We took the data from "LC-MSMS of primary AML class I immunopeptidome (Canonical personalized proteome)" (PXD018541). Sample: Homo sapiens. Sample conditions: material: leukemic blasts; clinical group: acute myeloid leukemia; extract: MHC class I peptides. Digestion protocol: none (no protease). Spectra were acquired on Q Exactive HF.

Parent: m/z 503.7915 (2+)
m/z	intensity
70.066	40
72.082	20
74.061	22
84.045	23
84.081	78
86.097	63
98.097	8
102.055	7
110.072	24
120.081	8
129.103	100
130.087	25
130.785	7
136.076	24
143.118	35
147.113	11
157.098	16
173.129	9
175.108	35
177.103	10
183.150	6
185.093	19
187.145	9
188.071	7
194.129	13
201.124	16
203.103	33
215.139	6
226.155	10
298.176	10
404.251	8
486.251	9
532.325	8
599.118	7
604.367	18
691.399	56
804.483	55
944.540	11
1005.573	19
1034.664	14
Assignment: TTLSSLKEK (0.99)
PTMs: none; Monoisotopic mass: 1005.5706 Da; Backbone bonds with an ion: 5 of 8; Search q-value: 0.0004; Source protein: Cytosolic phospholipase A2 (PLA2G4A, P47712); Neutral mass: 1005.568 Da; Order not fixed by the main ion series: S5-L6, K7-E8
Marked peaks:
74.061  a1
84.045  E-H2O immonium
84.081  K-NH3 immonium
86.097  L/I immonium
102.055  E immonium
129.103  y1-H2O
130.087  y1-NH3
147.113  y1
175.108  a2
185.093  b2-H2O
203.103  b2
298.176  b3-H2O
404.251  y3
604.367  y5
691.399  y6
804.483  y7